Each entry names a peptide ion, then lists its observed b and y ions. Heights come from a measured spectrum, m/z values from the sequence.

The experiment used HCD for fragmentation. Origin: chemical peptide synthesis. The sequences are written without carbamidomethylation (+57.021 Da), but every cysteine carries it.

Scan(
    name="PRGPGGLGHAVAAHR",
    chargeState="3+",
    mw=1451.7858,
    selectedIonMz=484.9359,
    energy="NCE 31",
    peak_mz=[175.119, 233.132, 254.161, 311.183, 312.178, 312.682, 346.696, 381.212, 383.215, 409.723, 415.225, 450.744, 454.252, 465.257, 500.278, 522.278, 523.286, 535.796, 553.320, 571.315, 571.812, 600.323, 624.358, 635.362, 639.844, 692.384, 761.417, 818.438, 829.443, 900.480, 1141.623, 1142.618],
    abundance=[29, 2, 9, 1, 5, 2, 2, 33, 15, 12, 97, 85, 61, 6, 23, 10, 3, 13, 95, 9, 7, 9, 100, 16, 4, 80, 4, 4, 5, 2, 3, 2],
    ion=["y(1)", "b(5)++", "b(2)", "b(3)", "y(2)", "y(6)++", "b(8)++", "y(7)++", "y(3)", "y(8)++", "b(9)++", "b(10)++", "y(4)", "b(5)", "b(11)++", "b(6)", "y(11)++", "b(12)++", "y(5)", "b(13)++", "y(12)++", "y(13)++", "y(6)", "b(7)", "b(14)++", "b(8)", "y(7)", "y(8)", "b(9)", "b(10)", "b(13)", "y(12)"]
)

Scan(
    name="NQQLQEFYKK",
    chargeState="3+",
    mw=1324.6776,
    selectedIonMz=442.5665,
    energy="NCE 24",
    peak_mz=[147.113, 219.639, 243.109, 275.208, 293.173, 357.695, 371.167, 421.724, 438.271, 478.266, 484.251, 542.295, 585.340, 606.325, 612.310, 714.382, 741.353, 842.441, 955.525],
    abundance=[14, 2, 28, 9, 12, 12, 17, 45, 22, 100, 16, 54, 26, 17, 10, 34, 3, 12, 5],
    ion=["y(1)", "y(3)++", "b(2)", "y(2)", "y(4)++", "y(5)++", "b(3)", "y(6)++", "y(3)", "y(7)++", "b(4)", "y(8)++", "y(4)", "y(9)++", "b(5)", "y(5)", "b(6)", "y(6)", "y(7)"]
)

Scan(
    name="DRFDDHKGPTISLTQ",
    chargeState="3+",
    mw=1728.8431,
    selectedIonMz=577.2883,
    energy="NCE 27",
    peak_mz=[147.076, 248.124, 272.135, 361.208, 393.662, 419.204, 448.240, 457.709, 486.220, 534.231, 534.747, 541.304, 561.324, 585.270, 598.817, 641.812, 649.258, 656.331, 685.328, 741.870, 786.317, 792.394, 816.446, 914.411, 971.433],
    abundance=[100, 69, 1, 3, 2, 1, 3, 13, 4, 10, 1, 1, 1, 4, 2, 21, 16, 1, 33, 73, 10, 70, 1, 3, 1],
    ion=["y(1)", "y(2)", "b(2)", "y(3)", "b(6)++", "b(3)", "y(4)", "b(7)++", "b(8)++", "b(4)", "b(9)++", "y(10)++", "y(5)", "b(10)++", "y(11)++", "b(11)++", "b(5)", "y(12)++", "b(12)++", "b(13)++", "b(6)", "b(14)++", "y(8)", "b(7)", "b(8)"]
)

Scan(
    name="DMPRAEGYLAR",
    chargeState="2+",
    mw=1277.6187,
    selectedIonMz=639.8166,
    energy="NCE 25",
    peak_mz=[175.119, 246.156, 247.075, 359.240, 500.229, 516.783, 579.325, 582.303, 700.308, 708.367, 779.405, 920.393, 1033.477, 1104.514],
    abundance=[5, 1, 1, 1, 1, 8, 4, 100, 3, 1, 2, 1, 2, 4],
    ion=["y(1)", "y(2)", "b(2)", "y(3)", "b(4)", "y(9)++", "y(5)", "y(10)++", "b(6)", "y(6)", "y(7)", "b(8)", "b(9)", "b(10)"]
)

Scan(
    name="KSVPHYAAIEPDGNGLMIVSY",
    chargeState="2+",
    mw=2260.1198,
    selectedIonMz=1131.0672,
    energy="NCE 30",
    peak_mz=[182.081, 269.113, 315.203, 368.182, 549.314, 612.306, 712.378, 740.365, 768.876, 783.415, 825.418, 854.452, 890.938, 947.480, 967.536, 997.014, 1040.530, 1096.579, 1165.556, 1308.658],
    abundance=[4, 12, 4, 4, 7, 3, 7, 5, 40, 11, 74, 11, 100, 65, 23, 38, 15, 35, 9, 6],
    ion=["y(1)", "y(2)", "b(3)", "y(3)", "b(5)", "y(5)", "b(6)", "b(14)++", "b(15)++", "b(7)", "b(16)++", "b(8)", "b(17)++", "b(18)++", "b(9)", "b(19)++", "b(20)++", "b(10)", "y(11)", "b(12)"]
)

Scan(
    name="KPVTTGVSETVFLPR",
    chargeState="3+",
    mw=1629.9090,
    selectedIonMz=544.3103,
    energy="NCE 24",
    peak_mz=[175.119, 193.132, 226.155, 266.666, 272.172, 292.674, 316.200, 325.223, 342.208, 366.724, 385.256, 385.724, 426.271, 431.245, 450.245, 474.761, 500.769, 524.295, 532.324, 550.303, 584.340, 623.838, 631.393, 680.380, 683.409, 703.388, 732.440, 770.441, 861.483, 899.483, 948.515, 1000.531, 1099.599, 1246.668],
    abundance=[2, 1, 1, 5, 13, 1, 6, 2, 2, 4, 17, 3, 1, 1, 4, 2, 15, 1, 100, 5, 6, 1, 17, 1, 14, 1, 12, 4, 2, 7, 2, 8, 3, 1],
    ion=["y(1)", "y(3)++", "b(2)", "y(4)++", "y(2)", "b(6)++", "y(5)++", "b(3)", "b(7)++", "y(6)++", "y(3)", "b(8)++", "b(4)", "y(7)++", "b(9)++", "y(8)++", "b(10)++", "y(9)++", "y(4)", "b(11)++", "b(6)", "b(12)++", "y(5)", "b(13)++", "b(7)", "y(13)++", "y(6)", "b(8)", "y(7)", "b(9)", "y(8)", "b(10)", "b(11)", "b(12)"]
)

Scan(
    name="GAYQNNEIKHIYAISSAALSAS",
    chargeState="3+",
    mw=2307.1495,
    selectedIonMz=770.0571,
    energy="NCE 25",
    peak_mz=[106.050, 177.087, 264.119, 292.129, 377.203, 448.240, 634.823, 716.354, 751.873, 808.415, 851.931, 877.463, 895.447, 930.966, 966.484, 1009.021, 1023.026, 1066.542],
    abundance=[3, 8, 7, 2, 4, 1, 4, 3, 7, 14, 7, 4, 13, 40, 100, 2, 18, 10],
    ion=["y(1)", "y(2)", "y(3)", "b(3)", "y(4)", "y(5)", "b(11)++", "b(12)++", "b(13)++", "b(14)++", "b(15)++", "y(10)", "b(16)++", "b(17)++", "b(18)++", "y(19)++", "b(19)++", "b(20)++"]
)

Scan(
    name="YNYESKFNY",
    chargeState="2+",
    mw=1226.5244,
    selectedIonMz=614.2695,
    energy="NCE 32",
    peak_mz=[182.081, 278.114, 296.124, 441.177, 443.193, 466.711, 475.716, 523.733, 570.219, 571.287, 657.251, 658.320, 785.346, 787.362, 932.415, 950.425, 1046.458, 1064.468],
    abundance=[20, 100, 7, 9, 7, 1, 1, 1, 5, 18, 1, 48, 2, 30, 7, 37, 4, 12],
    ion=["y(1)", "b(2)", "y(2)", "b(3)", "y(3)", "b(7)++", "y(7)++", "b(8)++", "b(4)", "y(4)", "b(5)", "y(5)", "b(6)", "y(6)", "b(7)", "y(7)", "b(8)", "y(8)"]
)